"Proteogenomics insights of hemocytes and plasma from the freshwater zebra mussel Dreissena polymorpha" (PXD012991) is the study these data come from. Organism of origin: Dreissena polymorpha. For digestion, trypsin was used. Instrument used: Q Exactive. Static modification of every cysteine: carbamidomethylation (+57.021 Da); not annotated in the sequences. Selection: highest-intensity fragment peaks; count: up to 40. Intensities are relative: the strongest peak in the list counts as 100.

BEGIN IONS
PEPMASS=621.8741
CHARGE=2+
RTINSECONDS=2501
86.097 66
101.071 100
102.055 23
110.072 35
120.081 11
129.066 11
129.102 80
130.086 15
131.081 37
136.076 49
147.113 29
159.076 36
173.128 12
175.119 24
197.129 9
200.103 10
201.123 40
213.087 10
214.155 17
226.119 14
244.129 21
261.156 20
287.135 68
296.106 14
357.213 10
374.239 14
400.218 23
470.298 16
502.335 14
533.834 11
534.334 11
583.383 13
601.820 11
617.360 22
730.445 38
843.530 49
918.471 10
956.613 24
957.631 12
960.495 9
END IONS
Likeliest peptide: SAQIIIDKLNK (confident, 99%)
Formula: C55H99N15O17; Calculated mass: 1241.7343 Da; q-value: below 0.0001; Protein match: ELMO domain-containing protein (DPMN_175949, A0A9D4E635)
Ion assignments: 86.097 immonium L/I; 101.071 immonium Q; 129.102 y1-18; 130.086 y1-17; 131.081 a2; 147.113 y1; 159.076 b2; 200.103 AQ internal; 244.129 y2-17; 261.156 y2; 287.135 b3; 357.213 y3-17; 374.239 y3; 400.218 b4; 470.298 y8-17^2; 502.335 y4; 533.834 y9-18^2; 534.334 y9-18^2 M+1; 617.360 y5; 730.445 y6; 843.530 y7; 956.613 y8